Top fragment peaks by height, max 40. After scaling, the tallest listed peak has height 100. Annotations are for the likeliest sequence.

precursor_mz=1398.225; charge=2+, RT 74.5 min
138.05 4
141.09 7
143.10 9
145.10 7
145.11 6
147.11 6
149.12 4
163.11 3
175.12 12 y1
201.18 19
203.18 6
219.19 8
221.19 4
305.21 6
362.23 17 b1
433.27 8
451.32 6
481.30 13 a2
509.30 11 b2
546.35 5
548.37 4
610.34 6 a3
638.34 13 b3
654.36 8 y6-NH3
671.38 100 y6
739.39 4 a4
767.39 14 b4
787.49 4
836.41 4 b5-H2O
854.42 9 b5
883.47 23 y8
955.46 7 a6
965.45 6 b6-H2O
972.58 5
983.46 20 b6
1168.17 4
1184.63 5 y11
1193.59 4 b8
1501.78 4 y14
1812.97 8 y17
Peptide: (itraq8)-GFEESEPLTGFLTTVPDGPTQLR
Conf.: 0.99
Chemical formula: C118[13C]7H195N30[15N]O41; Monoisotopic mass: 2794.4332 Da; Intensity explained: 70%; Backbone bonds with an ion: 12 of 22; Source protein: Tenascin-X (TNXB, P22105); Location: 3830-3852; Protein's organism: Homo sapiens; Residues the ladder does not order: P7-L8, G10-L12, T13-V15, P16-D17, G18-L22

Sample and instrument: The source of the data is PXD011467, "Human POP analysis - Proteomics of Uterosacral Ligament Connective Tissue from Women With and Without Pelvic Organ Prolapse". Species: Homo sapiens. Sample details: material: uterosacral ligament connective tissue. Enzyme: trypsin. Measured on Q Exactive.